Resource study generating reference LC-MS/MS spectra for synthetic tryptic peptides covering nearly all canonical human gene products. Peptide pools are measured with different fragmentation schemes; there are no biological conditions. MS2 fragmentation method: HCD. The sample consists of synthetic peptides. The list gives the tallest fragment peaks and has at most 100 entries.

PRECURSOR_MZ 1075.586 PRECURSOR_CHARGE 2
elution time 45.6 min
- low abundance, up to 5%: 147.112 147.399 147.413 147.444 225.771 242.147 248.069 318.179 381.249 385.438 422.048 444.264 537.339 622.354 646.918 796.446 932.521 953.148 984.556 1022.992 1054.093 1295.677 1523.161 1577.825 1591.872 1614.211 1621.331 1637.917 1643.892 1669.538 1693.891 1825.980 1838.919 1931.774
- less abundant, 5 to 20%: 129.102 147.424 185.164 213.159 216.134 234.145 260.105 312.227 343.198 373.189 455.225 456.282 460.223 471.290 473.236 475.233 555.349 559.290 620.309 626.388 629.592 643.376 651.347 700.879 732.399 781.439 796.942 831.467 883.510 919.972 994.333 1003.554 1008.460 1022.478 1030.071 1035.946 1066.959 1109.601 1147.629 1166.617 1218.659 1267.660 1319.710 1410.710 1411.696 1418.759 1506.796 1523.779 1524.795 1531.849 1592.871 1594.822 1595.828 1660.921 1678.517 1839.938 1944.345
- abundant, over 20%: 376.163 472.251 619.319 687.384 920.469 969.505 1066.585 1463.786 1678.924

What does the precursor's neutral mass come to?
Using (m/z − 1.00728) × 2, the mass is 2149.157 Da.

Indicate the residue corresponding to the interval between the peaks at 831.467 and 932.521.
The distance between the peaks is 101.054, which fits the residue mass of threonine (T), 101.048.

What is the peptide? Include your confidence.
VLVC[Carbamidomethyl]SKPVTYATVIFPGGNK, probability 99%

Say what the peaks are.
147.112 y1 +K, 318.179 y3 +GN, 619.319 y6 +FPG, 732.399 y7 +I, 831.467 y8 +V, 932.521 y9 +T, 1003.554 y10 +A, 1166.617 y11 +Y, 1267.660 y12 +T, 1463.786 y14 +PV, 1591.872 y15 +K, 796.446 y15^2, 1838.919 y17 +C[Carbamidomethyl]S, 919.972 y17^2, 969.505 y18^2 +V, 213.159 b2 +VL, 312.227 b3 +V, 472.251 b4 +C[Carbamidomethyl], 559.290 b5 +S, 687.384 b6 +K, 883.510 b8 +PV, 984.556 b9 +T, 1147.629 b10 +Y, 1218.659 b11 +A, 1319.710 b12 +T, 1418.759 b13 +V, 1531.849 b14 +I, 1678.924 b15 +F, 129.102 y1-H2O, 455.225 y5-NH3, 651.347 b12-H2O^2, 700.879 b13-H2O^2, 1660.921 b15-H2O, 185.164 a2, 444.264 a4, 1066.585 parent-H2O^2, 216.134 internal SK, 248.069 internal C[Carbamidomethyl]S, 260.105 internal VC[Carbamidomethyl], 373.189 internal LVC[Carbamidomethyl], 376.163 internal C[Carbamidomethyl]SK, 460.223 internal LVC[Carbamidomethyl]S, 475.233 internal VC[Carbamidomethyl]SK, 796.942 y15^2 M+1, 920.469 y17^2 M+1, 1592.871 y15 M+1
Probably co-isolated: TLQLVALDADTINHPAQLSK (2+, m/z 1074.58): 234.145 y2, 343.198 b3, 456.282 b4, 555.349 b5, 626.388 b6, 643.376 y6